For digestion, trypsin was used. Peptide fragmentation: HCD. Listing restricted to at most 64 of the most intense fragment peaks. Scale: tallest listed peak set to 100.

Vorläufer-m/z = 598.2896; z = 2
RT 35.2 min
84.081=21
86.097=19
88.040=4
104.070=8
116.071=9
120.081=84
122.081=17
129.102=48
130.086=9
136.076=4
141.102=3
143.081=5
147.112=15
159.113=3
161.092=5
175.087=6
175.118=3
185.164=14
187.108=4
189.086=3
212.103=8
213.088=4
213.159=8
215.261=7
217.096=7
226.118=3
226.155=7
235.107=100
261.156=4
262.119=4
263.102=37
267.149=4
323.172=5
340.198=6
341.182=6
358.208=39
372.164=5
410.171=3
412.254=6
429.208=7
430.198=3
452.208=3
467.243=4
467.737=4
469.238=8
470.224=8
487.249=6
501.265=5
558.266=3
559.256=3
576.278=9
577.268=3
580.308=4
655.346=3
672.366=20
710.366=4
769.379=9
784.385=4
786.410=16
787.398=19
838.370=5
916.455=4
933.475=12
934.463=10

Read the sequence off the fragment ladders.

The precursor ion (m/z 598.2896, charge 2+) has a neutral mass of 1194.565 Da.

The y series is read from the C-terminus and starts from water plus a proton (19.018):
y1 147.112: +128.094 = K
y2 261.156: +114.044 = N
y3 358.208: +97.052 = P
y4 487.249: +129.041 = E
y6 672.366: +185.117 = a mass that would fit G + K
y7 786.410: +114.044 = N
y8 933.475: +147.065 = F
The last y ion falls 262.10 short of MH+, which corresponds to a mass that would fit D + F, or M + M

Starting from a proton (1.007), the b series reads from the N-terminus:
b2 263.102: +262.095 = a mass that would fit D + F, or M + M
b3 410.171: +147.069 = F
b? 838.370: +428.199 = residues left unassigned
Delta mass, final b ion to full peptide (MH+ minus water): 339.19 = residues left unassigned

Reading, N- to C-terminus: <gap 262.095>FN<gap 185.117>EPNK (unresolved stretches are given as masses).

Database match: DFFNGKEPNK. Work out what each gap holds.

DF accounts for the 262.095 gap (calc. 262.095).
GK accounts for the 185.117 gap (calc. 185.116).
The peptide's calculated mass is 1194.567 Da.

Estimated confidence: 0.99
Peaks accounted for:
m/z 235.11: a2
m/z 120.08: immonium F
m/z 129.10: y1-H2O
m/z 358.21: y3
m/z 263.10: b2
m/z 84.08: immonium K-NH3
m/z 672.37: y6
m/z 786.41: y7
m/z 147.11: y1
m/z 933.48: y8
m/z 130.09: y1-NH3
m/z 769.38: y7-NH3
m/z 470.22: y4-NH3
m/z 469.24: y4-H2O
m/z 212.10: int. PN
m/z 429.21: int. NGKE
m/z 341.18: y3-NH3
m/z 487.25: y4
m/z 340.20: y3-H2O
m/z 838.37: b7
m/z 262.12: int. FN
m/z 261.16: y2
m/z 88.04: a1
m/z 467.24: y8(2+)
m/z 916.46: y8-NH3
m/z 410.17: b3
m/z 655.35: y6-NH3